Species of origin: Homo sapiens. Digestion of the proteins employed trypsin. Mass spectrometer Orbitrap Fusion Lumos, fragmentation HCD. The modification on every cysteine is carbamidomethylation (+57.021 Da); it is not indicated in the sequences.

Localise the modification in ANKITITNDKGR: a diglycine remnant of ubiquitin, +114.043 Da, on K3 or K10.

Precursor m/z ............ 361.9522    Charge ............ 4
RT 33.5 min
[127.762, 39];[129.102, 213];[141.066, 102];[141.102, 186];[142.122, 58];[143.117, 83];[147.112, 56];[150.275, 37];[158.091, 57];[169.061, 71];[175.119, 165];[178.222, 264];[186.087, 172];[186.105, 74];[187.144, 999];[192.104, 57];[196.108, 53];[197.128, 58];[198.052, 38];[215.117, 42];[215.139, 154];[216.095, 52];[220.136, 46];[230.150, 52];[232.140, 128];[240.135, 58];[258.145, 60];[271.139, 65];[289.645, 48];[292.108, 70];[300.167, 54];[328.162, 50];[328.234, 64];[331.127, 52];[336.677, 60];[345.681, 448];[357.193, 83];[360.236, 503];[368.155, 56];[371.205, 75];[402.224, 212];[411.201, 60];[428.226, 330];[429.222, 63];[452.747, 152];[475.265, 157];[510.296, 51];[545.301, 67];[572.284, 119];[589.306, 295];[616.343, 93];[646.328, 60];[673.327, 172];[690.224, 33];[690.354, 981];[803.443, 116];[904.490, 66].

What is seen for y6 2+ at 345.681, y3 at 360.236 and y6 at 690.354 fits K3 and does not fit K10. K3 is the site: ANK[GG]ITITNDKGR.

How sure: confident, 99%
Annotation: 175.119 -> y1, 232.140 -> y2, 360.236 -> y3, 475.265 -> y4, 589.306 -> y5, 690.354 -> y6, 345.681 -> y6 2+, 803.443 -> y7, 402.224 -> y7 2+, 904.490 -> y8, 452.747 -> y8 2+, 186.087 -> b2, 428.226 -> b3, 215.117 -> y2-NH3, 572.284 -> y5-NH3, 673.327 -> y6-NH3, 336.677 -> y6-H2O 2+, 169.061 -> b2-NH3, 411.201 -> b3-NH3, 158.091 -> a2, 187.144 -> int IT-CO, 197.128 -> int IT-H2O, 215.139 -> int IT, 331.127 -> int TND